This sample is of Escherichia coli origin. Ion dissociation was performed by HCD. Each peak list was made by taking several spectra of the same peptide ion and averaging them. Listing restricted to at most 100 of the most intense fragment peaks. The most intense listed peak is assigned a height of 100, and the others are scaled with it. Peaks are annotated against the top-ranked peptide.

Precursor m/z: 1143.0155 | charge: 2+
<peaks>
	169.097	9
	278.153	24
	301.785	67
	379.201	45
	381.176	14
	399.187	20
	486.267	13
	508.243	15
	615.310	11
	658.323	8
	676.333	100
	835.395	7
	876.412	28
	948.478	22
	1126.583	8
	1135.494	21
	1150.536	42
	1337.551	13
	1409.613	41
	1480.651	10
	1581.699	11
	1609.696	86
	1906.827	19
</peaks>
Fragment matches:
- 278.15: y(2)
- 379.20: y(3)
- 508.24: y(4)
- 676.33: y(6)
- 876.41: y(8)
- 1135.49: y(11)
- 1337.55: y(13)
- 486.27: b(4)
- 615.31: b(5)
- 835.40: b(7)
- 948.48: b(8)
- 1150.54: b(10)
- 1409.61: b(13)
- 1480.65: b(14)
- 1609.70: b(15)
- 1906.83: b(18)
- 658.32: y(6)-H2O
- 1581.70: a(15)
- 169.10: internal PA
- 399.19: internal PAET
Proposed sequence: TLRDEGYISDSGDAEPAETMK
Assignment confidence: confident
Modifications: none; Chemical formula: C94H149N25O39S; Calculated monoisotopic mass: 2284.0165 Da; Bonds covered: 11 of 20; Order taken from the database: T1-D4, G6-Y7, S9-D10, S11-D13, P16-A17, M20-K21